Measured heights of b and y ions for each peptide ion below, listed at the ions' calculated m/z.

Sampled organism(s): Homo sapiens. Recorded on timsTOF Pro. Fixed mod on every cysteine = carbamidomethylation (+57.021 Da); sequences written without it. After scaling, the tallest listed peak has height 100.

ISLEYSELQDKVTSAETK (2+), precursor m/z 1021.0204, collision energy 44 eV
	443.250 [65] = b4
	448.240 [77] = y4
	535.272 [55] = y5
	606.313 [76] = b5
	636.320 [100] = y6
	735.388 [93] = y7
	822.388 [74] = b7
	863.483 [28] = y8
	1106.569 [28] = y10
	1405.721 [55] = b12

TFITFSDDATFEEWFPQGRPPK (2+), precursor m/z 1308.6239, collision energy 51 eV
	249.123 [100] = b2
	341.218 [46] = y3
	463.255 [29] = b4
	554.341 [48] = y5
	610.324 [26] = b5
	682.399 [65] = y6
	779.452 [15] = y7
	926.521 [26] = y8
	998.447 [33] = b9
	1241.643 [31] = y10
	1618.801 [11] = y13

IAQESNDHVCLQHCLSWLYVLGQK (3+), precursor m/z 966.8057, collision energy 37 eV
	313.187 [38] = b3
	332.193 [86] = y3
	442.230 [32] = b4
	445.277 [58] = y4
	529.262 [45] = b5
	698.320 [75] = b12++
	707.409 [26] = y6
	752.392 [69] = y12++
	766.849 [100] = b13++
	820.493 [27] = y7
	846.865 [49] = b14++
	895.390 [62] = b8
	903.406 [39] = b15++
	946.923 [71] = b16++
	952.979 [77] = y15++
	994.459 [14] = b9
	1002.513 [64] = y16++
	1006.572 [12] = y8
	1071.043 [27] = y17++
	1093.604 [36] = y9
	1185.578 [43] = y19++
	1227.570 [69] = b20++
	1229.094 [58] = y20++
	1284.112 [57] = b21++
	1293.615 [64] = y21++
	1366.719 [44] = y11
	1376.652 [13] = b23++

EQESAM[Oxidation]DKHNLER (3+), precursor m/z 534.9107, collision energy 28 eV
	334.677 [80] = y5++
	417.246 [61] = y3
	529.756 [64] = y8++
	531.289 [28] = y4
	565.275 [94] = y9++
	608.791 [100] = y10++
	668.347 [43] = y5
	673.312 [52] = y11++
	714.807 [72] = b12++
	796.442 [55] = y6
	911.469 [50] = y7

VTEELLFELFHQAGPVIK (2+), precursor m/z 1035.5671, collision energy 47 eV
	260.197 [35] = y2
	330.166 [45] = b3
	456.318 [36] = y4
	459.209 [45] = b4
	513.340 [100] = y5
	572.293 [68] = b5
	584.377 [37] = y6
	685.377 [27] = b6
	712.435 [44] = y7
	832.445 [35] = b7
	849.494 [39] = y8
	961.488 [15] = b8
	996.562 [36] = y9
	1074.572 [63] = b9
	1109.647 [15] = y10
	1221.640 [47] = b10
	1238.689 [15] = y11
	1385.758 [35] = y12
	1486.758 [14] = b12
	1614.816 [6] = b14

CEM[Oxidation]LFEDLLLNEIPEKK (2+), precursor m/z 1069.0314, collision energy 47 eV
	275.208 [75] = y2
	290.081 [55] = b2
	437.116 [64] = b3
	501.303 [100] = y4
	550.200 [28] = b4
	614.387 [21] = y5
	697.268 [68] = b5
	743.430 [54] = y6
	826.311 [41] = b6
	857.473 [44] = y7
	941.338 [39] = b7
	970.557 [54] = y8
	1054.422 [61] = b8
	1196.725 [22] = y10
	1311.752 [37] = y11
	1440.794 [23] = y12

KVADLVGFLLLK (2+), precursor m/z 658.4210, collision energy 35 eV
	228.171 [42] = b2
	260.197 [60] = y2
	299.208 [43] = b3
	373.281 [31] = y3
	414.235 [64] = b4
	486.365 [89] = y4
	527.319 [57] = b5
	626.387 [100] = b6
	633.433 [32] = y5
	683.409 [45] = b7
	690.455 [91] = y6
	789.523 [77] = y7
	830.477 [54] = b8
	902.607 [36] = y8
	943.561 [45] = b9
	1017.634 [7] = y9
	1056.645 [31] = b10
	1088.671 [66] = y10
	1169.729 [16] = b11
	1187.740 [43] = y11

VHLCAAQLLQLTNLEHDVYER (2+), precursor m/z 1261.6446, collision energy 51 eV
	467.225 [98] = y3
	566.293 [41] = y4
	581.286 [71] = b5
	652.324 [47] = b6
	681.320 [81] = y5
	780.382 [66] = b7
	893.466 [48] = b8
	947.422 [57] = y7
	1006.550 [22] = b9
	1060.506 [24] = y8
	1134.609 [45] = b10
	1174.549 [100] = y9
	1575.868 [41] = b14

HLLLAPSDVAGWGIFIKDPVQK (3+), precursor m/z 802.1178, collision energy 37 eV
	251.150 [64] = b2
	275.171 [38] = y2
	364.234 [39] = b3
	374.240 [9] = y3
	414.253 [33] = y7++
	424.237 [30] = b8++
	471.293 [100] = y4
	473.771 [22] = b9++
	477.318 [52] = b4
	487.787 [35] = y8++
	509.290 [33] = b10++
	537.801 [35] = b11++
	544.329 [34] = y9++
	548.355 [64] = b5
	572.840 [39] = y10++
	586.320 [26] = y5
	630.840 [29] = b12++
	659.351 [52] = b13++
	665.880 [36] = y11++
	694.390 [29] = y12++
	714.414 [32] = y6
	715.893 [27] = b14++
	729.909 [45] = y13++
	732.440 [24] = b7
	779.443 [30] = y14++
	789.427 [9] = b15++
	827.499 [33] = y7
	836.956 [37] = y15++
	847.467 [50] = b8
	880.473 [30] = y16++
	928.999 [20] = y17++
	946.536 [19] = b9
	964.517 [32] = y18++
	967.530 [21] = b18++
	974.567 [32] = y8
	1017.573 [26] = b10
	1021.060 [26] = y19++
	1065.591 [37] = b20++
	1074.594 [23] = b11
	1077.602 [11] = y20++
	1087.651 [17] = y9
	1129.620 [21] = b21++
	1134.144 [15] = y21++
	1144.672 [5] = y10
	1260.674 [20] = b12
	1317.695 [10] = b13
	1387.773 [15] = y12
	1430.779 [24] = b14

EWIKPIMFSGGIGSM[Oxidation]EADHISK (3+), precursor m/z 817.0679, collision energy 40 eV
	234.145 [45] = y2
	300.161 [8] = y5++
	316.129 [100] = b2
	335.680 [52] = y6++
	347.229 [50] = y3
	384.226 [92] = b6++
	429.213 [35] = b3
	473.719 [56] = y8++
	484.288 [45] = y4
	523.281 [46] = b8++
	545.745 [65] = y10++
	557.308 [52] = b4
	566.797 [96] = b9++
	595.307 [53] = b10++
	599.315 [21] = y5
	602.287 [48] = y11++
	623.818 [61] = b11++
	630.798 [17] = y12++
	654.361 [83] = b5
	659.309 [45] = y13++
	670.352 [47] = y6
	702.825 [72] = y14++
	767.445 [56] = b6
	776.359 [90] = y15++
	799.394 [38] = y7
	841.879 [42] = y16++
	898.421 [8] = y17++
	898.486 [17] = b7
	946.430 [27] = y8
	946.948 [61] = y18++
	1010.995 [43] = y19++
	1033.462 [46] = y9
	1045.554 [16] = b8
	1051.987 [36] = b19++
	1067.537 [36] = y20++
	1090.483 [67] = y10
	1108.529 [17] = b20++
	1132.586 [8] = b9
	1160.577 [19] = y21++
	1203.567 [59] = y11
	1246.629 [35] = b11
	1260.589 [16] = y12
	1317.610 [60] = y13
	1359.713 [28] = b12
	1404.642 [16] = y14
	1551.711 [20] = y15
	1682.751 [15] = y16

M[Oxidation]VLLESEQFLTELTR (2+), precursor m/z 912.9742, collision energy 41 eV
	247.111 [69] = b2
	276.167 [19] = y2
	360.195 [100] = b3
	389.251 [56] = y3
	473.279 [27] = b4
	518.293 [33] = y4
	602.322 [41] = b5
	619.341 [34] = y5
	689.354 [19] = b6
	732.425 [26] = y6
	818.396 [12] = b7
	879.493 [21] = y7
	946.455 [8] = b8
	1007.552 [18] = y8
	1093.523 [9] = b9
	1136.595 [15] = y9
	1223.627 [19] = y10
	1307.655 [3] = b11
	1352.669 [25] = y11
	1465.753 [8] = y12

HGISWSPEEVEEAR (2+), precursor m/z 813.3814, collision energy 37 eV
	246.156 [29] = y2
	308.172 [100] = b3
	395.204 [42] = b4
	504.241 [52] = y4
	581.283 [75] = b5
	603.310 [97] = y5
	668.315 [80] = b6
	732.352 [23] = y6
	861.395 [49] = y7
	958.448 [55] = y8
	1023.453 [54] = b9
	1045.480 [74] = y9
	1231.559 [35] = y10
	1318.591 [95] = y11
	1431.675 [37] = y12
	1488.697 [11] = y13